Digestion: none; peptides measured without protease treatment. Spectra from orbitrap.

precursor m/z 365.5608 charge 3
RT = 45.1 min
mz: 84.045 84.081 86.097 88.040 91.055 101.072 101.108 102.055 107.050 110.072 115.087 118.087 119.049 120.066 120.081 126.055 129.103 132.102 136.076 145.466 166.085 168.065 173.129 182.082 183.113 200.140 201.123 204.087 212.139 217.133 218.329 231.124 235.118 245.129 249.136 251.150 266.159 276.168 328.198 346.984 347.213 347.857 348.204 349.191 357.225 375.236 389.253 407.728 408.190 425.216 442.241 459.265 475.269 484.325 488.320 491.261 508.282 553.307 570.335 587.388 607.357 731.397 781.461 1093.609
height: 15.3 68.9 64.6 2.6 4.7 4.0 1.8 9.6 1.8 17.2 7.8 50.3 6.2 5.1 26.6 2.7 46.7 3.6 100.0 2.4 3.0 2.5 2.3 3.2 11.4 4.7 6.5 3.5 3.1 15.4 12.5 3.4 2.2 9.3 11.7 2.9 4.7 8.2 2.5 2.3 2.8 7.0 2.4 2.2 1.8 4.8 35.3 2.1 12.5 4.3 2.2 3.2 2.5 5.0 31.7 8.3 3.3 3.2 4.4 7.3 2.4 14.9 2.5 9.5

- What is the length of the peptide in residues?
  Residues: 9.

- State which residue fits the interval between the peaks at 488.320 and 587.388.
  A difference of 99.068 is observed; it matches valine (V), residue mass 99.068.

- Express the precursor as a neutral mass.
  Mass (neutral) 1093.661 Da, computed as (m/z − 1.00728) × 3.

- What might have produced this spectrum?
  {"KHLEVVTRL": "99%"}

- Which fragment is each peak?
  - immonium E-18, 84.045
- immonium K-17, 84.081
- immonium L/I, 86.097
- a1, 101.108
- immonium E, 102.055
- immonium H, 110.072
- y1, 132.102
- b2-17, 249.136
- b2, 266.159
- VTR internal, 357.225
- y3, 389.253
- y4, 488.320
- b4-17, 491.261
- y5, 587.388
- b5, 607.357

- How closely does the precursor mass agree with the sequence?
  -0.2 ppm, based on a calculated m/z of 365.5609.

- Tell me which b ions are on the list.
  b2 and b5.